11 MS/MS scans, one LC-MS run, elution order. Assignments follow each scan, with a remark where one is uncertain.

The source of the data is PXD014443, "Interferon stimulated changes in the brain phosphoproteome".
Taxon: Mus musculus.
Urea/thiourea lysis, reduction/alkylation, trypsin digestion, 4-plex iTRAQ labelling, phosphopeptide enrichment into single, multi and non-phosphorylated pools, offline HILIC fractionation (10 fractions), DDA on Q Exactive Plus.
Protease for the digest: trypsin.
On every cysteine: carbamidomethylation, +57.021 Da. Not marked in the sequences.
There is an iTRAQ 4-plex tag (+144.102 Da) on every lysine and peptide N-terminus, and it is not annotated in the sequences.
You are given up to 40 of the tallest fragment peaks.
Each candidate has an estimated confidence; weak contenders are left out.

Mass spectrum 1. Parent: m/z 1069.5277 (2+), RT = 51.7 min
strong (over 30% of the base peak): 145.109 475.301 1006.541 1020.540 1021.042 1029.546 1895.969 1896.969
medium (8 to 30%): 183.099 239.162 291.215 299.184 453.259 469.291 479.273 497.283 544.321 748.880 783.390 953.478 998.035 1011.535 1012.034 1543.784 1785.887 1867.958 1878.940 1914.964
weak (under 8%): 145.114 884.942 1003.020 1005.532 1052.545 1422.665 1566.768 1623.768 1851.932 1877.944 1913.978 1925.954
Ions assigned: 1021.04 = parent-98^2 M+1, 1020.54 = parent-98^2, 145.11 = whole tag, 475.30 = y3, 299.18 = b2, 479.27 = b4-18, 469.29 = a4, 497.28 = b4, 783.39 = b16-98^2, 291.22 = y1, 1543.78 = y15-98, 953.48 = b9, 748.88 = b15^2, 544.32 = y4-98, 1623.77 = y15-18, 1052.55 = b10
Peptide: PGPTPSGTNVGSSGRS[Phospho]PSK
Posterior probability: 90%
Elemental formula: C80[13C]6H145N26[15N]2O33P
Measured neutral mass: 2137.041 Da

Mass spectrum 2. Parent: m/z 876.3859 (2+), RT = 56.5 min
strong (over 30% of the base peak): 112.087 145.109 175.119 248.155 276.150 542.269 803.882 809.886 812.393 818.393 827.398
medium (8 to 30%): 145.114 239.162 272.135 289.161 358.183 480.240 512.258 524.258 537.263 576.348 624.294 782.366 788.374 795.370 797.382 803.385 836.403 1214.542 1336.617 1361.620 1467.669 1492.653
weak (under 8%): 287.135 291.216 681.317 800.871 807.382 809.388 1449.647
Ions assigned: 827.40 = parent-98^2, 145.11 = whole tag, 175.12 = y1, 276.15 = b1, 248.16 = a1, 542.27 = y5-98, 112.09 = immonium R-17, 289.16 = y2, 537.26 = b4, 358.18 = y3-98, 782.37 = b7, 624.29 = b5, 272.14 = y2-17, 480.24 = b3, 681.32 = b6
Peptide: MFGGSGTSSRPSS[Phospho]NR
Posterior probability: 80%
Alternatives: MFGGSGTSSRPS[Phospho]SNR (10%)
Same sequence; the site is what is uncertain.
Measured neutral mass: 1750.757 Da

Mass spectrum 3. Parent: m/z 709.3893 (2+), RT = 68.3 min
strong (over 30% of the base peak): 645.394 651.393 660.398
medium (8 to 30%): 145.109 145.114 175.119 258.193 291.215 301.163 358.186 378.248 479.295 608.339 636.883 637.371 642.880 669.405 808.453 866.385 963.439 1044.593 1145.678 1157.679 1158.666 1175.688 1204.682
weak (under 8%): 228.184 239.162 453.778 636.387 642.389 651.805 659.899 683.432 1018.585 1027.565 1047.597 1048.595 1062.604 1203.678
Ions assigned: 660.40 = parent-98^2, 145.11 = whole tag, 291.22 = y1, 378.25 = y2, 479.30 = y3, 637.37 = y5, 258.19 = b1, 1062.60 = y9-98, 453.78 = y7^2, 683.43 = b5-98
Peptide: LSS[Phospho]LRASTSK
Posterior probability: 55%
Alternatives: LS[Phospho]SLRASTSK (40%)
Same sequence; the site is what is uncertain.
Measured neutral mass: 1416.764 Da

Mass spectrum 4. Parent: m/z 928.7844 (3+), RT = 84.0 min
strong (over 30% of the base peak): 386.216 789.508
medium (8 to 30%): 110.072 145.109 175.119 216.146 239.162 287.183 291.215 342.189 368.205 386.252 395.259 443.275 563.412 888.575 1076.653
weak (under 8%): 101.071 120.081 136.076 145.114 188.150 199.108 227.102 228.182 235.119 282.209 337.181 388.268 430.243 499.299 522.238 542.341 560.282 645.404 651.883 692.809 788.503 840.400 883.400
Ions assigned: 789.51 = y4, 386.22 = b3-98, 291.22 = y1, 563.41 = y2, 110.07 = immonium H, 395.26 = y4^2, 145.11 = whole tag, 1076.65 = y7, 386.25 = y4-18^2, 888.58 = y5, 216.15 = b1, 499.30 = internal PEK, 227.10 = internal PE, 282.21 = y2^2, 522.24 = b8^2, 560.28 = internal PPHLD, 235.12 = internal PH, 199.11 = internal PE-28, 188.15 = a1, 692.81 = b12-98^2, 651.88 = y9^2
Peptide: ATS[Phospho]PPHLDGTS[Phospho]NPESTVPEKK
Posterior probability: 55%
Alternatives: ATS[Phospho]PPHLDGT[Phospho]SNPESTVPEKK (25%)
Same sequence; the site is what is uncertain.
Measured neutral mass: 2783.331 Da

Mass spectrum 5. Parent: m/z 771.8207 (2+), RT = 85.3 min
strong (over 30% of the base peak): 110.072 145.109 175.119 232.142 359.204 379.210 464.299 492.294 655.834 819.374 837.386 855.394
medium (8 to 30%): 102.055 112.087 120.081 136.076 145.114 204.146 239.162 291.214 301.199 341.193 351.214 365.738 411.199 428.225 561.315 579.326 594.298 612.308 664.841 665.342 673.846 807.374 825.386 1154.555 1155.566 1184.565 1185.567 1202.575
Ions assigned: 379.21 = b2, 359.20 = y3, 492.29 = b3, 175.12 = y1, 464.30 = a3, 145.11 = whole tag, 232.14 = b1, 120.08 = immonium F, 351.21 = a2, 561.32 = b4-18, 112.09 = immonium R-17, 204.15 = a1, 612.31 = y6-98, 579.33 = b4, 428.23 = y4-98, 341.19 = y3-18
Peptide: SFISSS[Phospho]PSS[Phospho]PSR
Posterior probability: 80%
Alternatives: SFISS[Phospho]SPSS[Phospho]PSR (10%)
Same sequence; the site is what is uncertain.
Measured neutral mass: 1541.627 Da

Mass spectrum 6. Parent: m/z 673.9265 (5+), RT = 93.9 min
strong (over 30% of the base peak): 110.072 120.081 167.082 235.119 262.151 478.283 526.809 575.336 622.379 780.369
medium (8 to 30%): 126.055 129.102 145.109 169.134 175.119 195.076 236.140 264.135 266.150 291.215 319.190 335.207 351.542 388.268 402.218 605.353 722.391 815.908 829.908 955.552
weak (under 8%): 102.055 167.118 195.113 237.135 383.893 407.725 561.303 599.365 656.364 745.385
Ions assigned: 575.34 = y10^2, 622.38 = y5, 526.81 = y9^2, 110.07 = immonium H, 235.12 = internal PH, 120.08 = immonium F, 478.28 = y8^2, 780.37 = b12-98^2, 829.91 = b13-98^2, 175.12 = y1, 955.55 = y8, 351.54 = y9^3, 145.11 = whole tag, 605.35 = y5-17, 319.19 = y8^3, 383.89 = y10^3, 195.11 = internal PP, 102.06 = immonium E, 237.14 = internal HV, 167.12 = internal PP-28
Peptide: S[Phospho]HSDNGTDAFKEVPS[Phospho]PVPPPHVPPRPR
Posterior probability: 35%
Alternatives: SHS[Phospho]DNGTDAFKEVPS[Phospho]PVPPPHVPPRPR (35%); SHSDNGT[Phospho]DAFKEVPS[Phospho]PVPPPHVPPRPR (5%); S[Phospho]HS[Phospho]DNGTDAFKEVPSPVPPPHVPPRPR (5%)
Same sequence; the site is what is uncertain.
Measured neutral mass: 3364.596 Da

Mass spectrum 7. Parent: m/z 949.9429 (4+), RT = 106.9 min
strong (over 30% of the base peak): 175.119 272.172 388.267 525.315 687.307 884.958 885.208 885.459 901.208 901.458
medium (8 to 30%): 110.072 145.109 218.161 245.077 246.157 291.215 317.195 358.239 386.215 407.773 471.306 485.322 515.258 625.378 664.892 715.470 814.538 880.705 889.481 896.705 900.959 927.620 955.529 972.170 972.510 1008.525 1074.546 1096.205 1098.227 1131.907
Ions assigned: 525.32 = y10^2, 687.31 = b6-98, 175.12 = y1, 386.22 = b3-98, 145.11 = whole tag, 515.26 = b4-98, 246.16 = b1, 317.20 = b2, 218.16 = a1, 664.89 = y13-98^2
Peptide: TAS[Phospho]EGDGGAAGGAGTAGGRPM[Oxidation]SVAGSPLS[Phospho]PGPVRAPLSR
Posterior probability: 45%
Alternatives: TAS[Phospho]EGDGGAAGGAGTAGGRPM[Oxidation]SVAGS[Phospho]PLSPGPVRAPLSR (5%)
Same sequence; the site is what is uncertain.
Measured neutral mass: 3795.742 Da

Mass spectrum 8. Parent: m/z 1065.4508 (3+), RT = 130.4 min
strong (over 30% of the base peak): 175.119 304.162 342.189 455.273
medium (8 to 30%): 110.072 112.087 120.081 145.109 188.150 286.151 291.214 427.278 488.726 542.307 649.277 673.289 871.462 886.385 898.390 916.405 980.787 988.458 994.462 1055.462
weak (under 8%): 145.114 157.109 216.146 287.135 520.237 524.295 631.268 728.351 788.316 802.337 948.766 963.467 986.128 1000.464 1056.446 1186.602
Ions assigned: 304.16 = y2, 175.12 = y1, 342.19 = b3-98, 455.27 = b4-98, 871.46 = b8-98, 188.15 = a1, 145.11 = whole tag, 286.15 = y2-18, 112.09 = immonium R-17, 120.08 = immonium F, 542.31 = b5-98, 488.73 = y8^2, 649.28 = y5, 216.15 = b1, 631.27 = y5-18, 1186.60 = b11-98, 520.24 = y4, 287.14 = y2-17, 157.11 = y1-18
Peptide: AGS[Phospho]ISTLDSLDFARYS[Phospho]DDGNRETDER
Posterior probability: 60%
Alternatives: AGS[Phospho]ISTLDSLDFARY[Phospho]SDDGNRETDER (20%); AGS[Phospho]ISTLDS[Phospho]LDFARYSDDGNRETDER (5%)
Same sequence; the site is what is uncertain.
Measured neutral mass: 3193.331 Da

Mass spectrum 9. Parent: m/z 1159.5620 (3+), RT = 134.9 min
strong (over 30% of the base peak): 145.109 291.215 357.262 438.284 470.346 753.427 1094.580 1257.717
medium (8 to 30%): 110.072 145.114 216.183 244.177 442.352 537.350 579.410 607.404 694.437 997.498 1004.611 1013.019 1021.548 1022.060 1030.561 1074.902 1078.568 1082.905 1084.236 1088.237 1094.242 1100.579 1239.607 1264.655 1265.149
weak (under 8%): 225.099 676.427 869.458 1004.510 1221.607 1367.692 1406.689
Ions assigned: 438.28 = y2, 291.22 = y1, 470.35 = b3, 357.26 = b2, 753.43 = y5, 145.11 = whole tag, 537.35 = y3, 244.18 = b1, 579.41 = a4, 442.35 = a3, 110.07 = immonium H, 694.44 = b5, 607.40 = b4, 216.18 = a1, 997.50 = y7, 1004.61 = b8, 1221.61 = y9-18, 676.43 = b5-18, 225.10 = internal HS, 869.46 = b14-98^2
Peptide: VLLHSPGRPS[Phospho]S[Phospho]PRFSSLDLEEDSEVFK
Posterior probability: 35%
Alternatives: VLLHSPGRPSS[Phospho]PRFS[Phospho]SLDLEEDSEVFK (25%); VLLHSPGRPSS[Phospho]PRFSS[Phospho]LDLEEDSEVFK (20%); VLLHSPGRPS[Phospho]SPRFS[Phospho]SLDLEEDSEVFK (5%)
Same sequence; the site is what is uncertain.
Measured neutral mass: 3475.664 Da

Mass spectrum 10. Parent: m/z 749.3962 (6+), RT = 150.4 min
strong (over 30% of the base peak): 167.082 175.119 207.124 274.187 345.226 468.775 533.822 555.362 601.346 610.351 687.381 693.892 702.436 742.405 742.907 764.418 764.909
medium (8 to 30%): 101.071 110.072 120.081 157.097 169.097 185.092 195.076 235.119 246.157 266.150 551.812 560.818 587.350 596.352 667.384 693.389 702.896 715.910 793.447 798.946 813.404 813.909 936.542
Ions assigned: 274.19 = y2, 167.08 = internal PS-18, 601.35 = b10-98^2, 702.44 = b5, 533.82 = y9^2, 345.23 = b2, 693.89 = b12-98^2 M+1, 555.36 = b4, 175.12 = y1, 468.78 = b7^2, 207.12 = internal PH-28, 687.38 = internal PTESK, 715.91 = y13-98^2, 185.09 = internal PS, 169.10 = internal PA, 551.81 = b9-98^2, 667.38 = y12-98^2, 693.39 = b12-98^2, 246.16 = b1, 235.12 = internal PH, 120.08 = immonium F, 936.54 = b7, 793.45 = b14-98^2, 101.07 = immonium Q, 110.07 = immonium H, 157.10 = internal PS-28
Peptide: TVPLFPHPS[Phospho]VPSLSPTESKPALQPSPPTS[Phospho]PVRTPLEVR
Posterior probability: 25%
Alternatives: TVPLFPHPSVPSLS[Phospho]PTESKPALQPSPPTS[Phospho]PVRTPLEVR (20%); TVPLFPHPSVPS[Phospho]LSPTESKPALQPSPPTS[Phospho]PVRTPLEVR (20%); TVPLFPHPSVPSLSPTESKPALQPS[Phospho]PPTS[Phospho]PVRTPLEVR (5%)
Same sequence; the site is what is uncertain.
Measured neutral mass: 4490.334 Da

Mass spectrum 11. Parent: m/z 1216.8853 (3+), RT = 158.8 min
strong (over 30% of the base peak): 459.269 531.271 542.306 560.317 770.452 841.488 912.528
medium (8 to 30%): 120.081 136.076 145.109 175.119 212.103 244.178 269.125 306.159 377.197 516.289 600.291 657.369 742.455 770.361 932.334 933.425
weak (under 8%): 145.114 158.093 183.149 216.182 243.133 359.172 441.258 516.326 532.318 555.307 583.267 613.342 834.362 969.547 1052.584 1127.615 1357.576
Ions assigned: 560.32 = b4, 531.27 = y5, 459.27 = b3, 542.31 = b4-18, 770.45 = b6, 841.49 = b7, 912.53 = b8, 175.12 = y1, 212.10 = internal PN, 306.16 = y2, 600.29 = y6-98, 244.18 = b1, 136.08 = immonium Y, 145.11 = whole tag, 269.13 = internal GPN, 377.20 = y3, 120.08 = immonium F, 657.37 = b5, 932.33 = y8, 742.46 = a6, 532.32 = a4, 834.36 = y8-98, 243.13 = internal LE, 359.17 = internal PNF, 441.26 = b3-18, 216.18 = a1, 969.55 = b9, 1052.58 = b10-18, 1127.62 = b11, 158.09 = y1-17
Peptide: VSQTPIAAGTGPNFSLSDLESSSYYSM[Oxidation]S[Phospho]PGAMR
Posterior probability: 85%
Elemental formula: C150[13C]3H239N39[15N]O57PS2
Measured neutral mass: 3647.634 Da